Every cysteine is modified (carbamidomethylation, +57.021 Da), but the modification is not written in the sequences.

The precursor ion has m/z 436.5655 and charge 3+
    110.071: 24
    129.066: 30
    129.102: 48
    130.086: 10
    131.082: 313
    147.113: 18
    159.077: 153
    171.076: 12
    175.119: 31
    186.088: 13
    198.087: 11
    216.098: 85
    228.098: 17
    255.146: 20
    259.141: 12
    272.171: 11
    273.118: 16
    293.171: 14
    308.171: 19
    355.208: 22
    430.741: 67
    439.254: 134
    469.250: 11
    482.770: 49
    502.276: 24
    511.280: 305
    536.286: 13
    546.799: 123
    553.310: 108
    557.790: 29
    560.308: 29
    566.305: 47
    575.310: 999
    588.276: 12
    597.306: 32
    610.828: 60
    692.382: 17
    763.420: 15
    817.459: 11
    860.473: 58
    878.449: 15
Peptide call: SAGAGSPARPPSPR
Confidence: 0.99
Modified residues: none | Calculated monoisotopic mass: 1306.6742 Da | Precursor error: +0.4 ppm | Intensity explained: 90%
Peak assignments:
    110.071: 24 none
    129.066: 30 int. AG
    129.102: 48 none
    130.086: 10 none
    131.082: 313 a2+
    147.113: 18 none
    159.077: 153 b2+
    171.076: 12 none
    175.119: 31 y1+
    186.088: 13 int. GAG
    198.087: 11 b3-H2O+
    216.098: 85 b3+
    228.098: 17 none
    255.146: 20 y2-NH3+
    259.141: 12 none
    272.171: 11 y2+
    273.118: 16 int. GAGS
    293.171: 14 none
    308.171: 19 none
    355.208: 22 y6++
    430.741: 67 y8-NH3++
    439.254: 134 y8++
    469.250: 11 none
    482.770: 49 y9++
    502.276: 24 y10-H2O++
    511.280: 305 y10++
    536.286: 13 y5-NH3+
    546.799: 123 y11++
    553.310: 108 y5+
    557.790: 29 none
    560.308: 29 none
    566.305: 47 y12-H2O++
    575.310: 999 y12++
    588.276: 12 none
    597.306: 32 none
    610.828: 60 y13++
    692.382: 17 y6-NH3+
    763.420: 15 y7-NH3+
    817.459: 11 none
    860.473: 58 y8-NH3+
    878.449: 15 none

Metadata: Conditions of this sample: run type: standard. Acquired with HCD fragmentation. No biological sample was used; the peptides were synthesised.